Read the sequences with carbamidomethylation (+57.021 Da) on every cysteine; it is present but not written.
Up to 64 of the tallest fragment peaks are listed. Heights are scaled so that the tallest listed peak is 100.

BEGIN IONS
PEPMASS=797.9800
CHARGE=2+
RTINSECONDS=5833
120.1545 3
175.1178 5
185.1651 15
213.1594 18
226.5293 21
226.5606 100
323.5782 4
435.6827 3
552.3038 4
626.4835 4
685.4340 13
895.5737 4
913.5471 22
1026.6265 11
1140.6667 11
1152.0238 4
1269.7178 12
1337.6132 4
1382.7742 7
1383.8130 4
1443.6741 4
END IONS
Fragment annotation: 175.1178 [y1 +R], 685.4340 [y7], 913.5471 [y9 +DI], 1026.6265 [y10 +I], 1140.6667 [y11 +N], 1269.7178 [y12 +E], 1382.7742 [y13 +I], 213.1594 [b2 +VL], 552.3038 [b5-17], 185.1651 [a2]
Best hit: VLIENIDIGGVALLR, firm, 99%
Mods: none; Formula: C72H127N19O21; Calculated mass: 1593.9454 Da; Precursor error: +0.0 ppm; Explained intensity: 43%; Backbone bonds with an ion: 7 of 14; Cleavage: one end was not made by the enzyme

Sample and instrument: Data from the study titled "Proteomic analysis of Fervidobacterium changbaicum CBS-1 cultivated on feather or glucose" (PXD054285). Species of origin: Fervidobacterium changbaicum. Comparative shotgun proteomics of the thermophilic bacterium Fervidobacterium changbaicum CBS-1 grown anaerobically on chicken feather or glucose as sole carbon source. Cellular proteome and exoproteome were analysed to find enzymes involved in feather keratin degradation. Sample details: strain: CBS-1; genome: CP026721. Cleaved with trypsin. Which instrument? Orbitrap Exploris 480.